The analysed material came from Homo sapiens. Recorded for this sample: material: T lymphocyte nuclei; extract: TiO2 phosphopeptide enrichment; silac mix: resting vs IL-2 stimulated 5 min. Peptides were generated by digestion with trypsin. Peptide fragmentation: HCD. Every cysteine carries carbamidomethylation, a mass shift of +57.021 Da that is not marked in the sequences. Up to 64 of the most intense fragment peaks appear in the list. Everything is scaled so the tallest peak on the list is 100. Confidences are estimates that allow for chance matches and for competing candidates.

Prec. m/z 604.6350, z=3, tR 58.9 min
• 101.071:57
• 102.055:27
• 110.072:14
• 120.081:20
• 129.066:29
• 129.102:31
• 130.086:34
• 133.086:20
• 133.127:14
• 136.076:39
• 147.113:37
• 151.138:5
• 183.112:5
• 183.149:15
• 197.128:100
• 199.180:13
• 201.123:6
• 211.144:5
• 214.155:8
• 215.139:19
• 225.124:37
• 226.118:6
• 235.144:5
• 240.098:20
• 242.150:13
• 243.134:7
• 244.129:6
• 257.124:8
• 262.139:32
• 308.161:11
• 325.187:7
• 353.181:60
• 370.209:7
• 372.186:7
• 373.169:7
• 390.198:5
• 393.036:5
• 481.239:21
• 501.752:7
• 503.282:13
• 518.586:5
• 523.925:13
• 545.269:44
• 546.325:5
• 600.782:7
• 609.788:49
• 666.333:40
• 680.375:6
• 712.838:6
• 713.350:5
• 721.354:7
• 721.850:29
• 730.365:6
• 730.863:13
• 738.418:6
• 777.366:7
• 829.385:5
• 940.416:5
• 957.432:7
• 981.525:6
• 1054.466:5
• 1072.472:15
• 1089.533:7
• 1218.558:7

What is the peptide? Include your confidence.
[Gln->pyro-Glu]-QIQQLESNNRDLQDK
Estimated confidence: near certain

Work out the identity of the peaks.
| m/z | ion |
|---|---|
| 147.113 | y1 |
| 262.139 | y2 |
| 390.198 | y3 |
| 503.282 | y4 |
| 501.752 | y8^2 |
| 1089.533 | y9 |
| 545.269 | y9^2 |
| 1218.558 | y10 |
| 609.788 | y10^2 |
| 666.333 | y11^2 |
| 730.365 | y12^2 |
| 225.124 | b2 |
| 353.181 | b3 |
| 481.239 | b4 |
| 129.102 | y1-H2O |
| 130.086 | y1-NH3 |
| 244.129 | y2-H2O |
| 372.186 | y3-H2O |
| 373.169 | y3-NH3 |
| 600.782 | y10-H2O^2 |
| 721.354 | y12-H2O^2 |
| 721.850 | y12-NH3^2 |
| 197.128 | a2 |
| 325.187 | a3 |
| 214.155 | int IQ-CO |
| 215.139 | int LE-CO |
| 242.150 | int IQ |
| 243.134 | int LE |
| 257.124 | int QQ |
| 370.209 | int IQQ |
| 101.071 | Q immonium |
| 102.055 | E immonium |

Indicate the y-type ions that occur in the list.
y1, y2, y3, y4, y8, y9, y10, y11 and y12.

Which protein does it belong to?
Rho-associated protein kinase 2 (ROCK2, O75116), residues 591 to 605.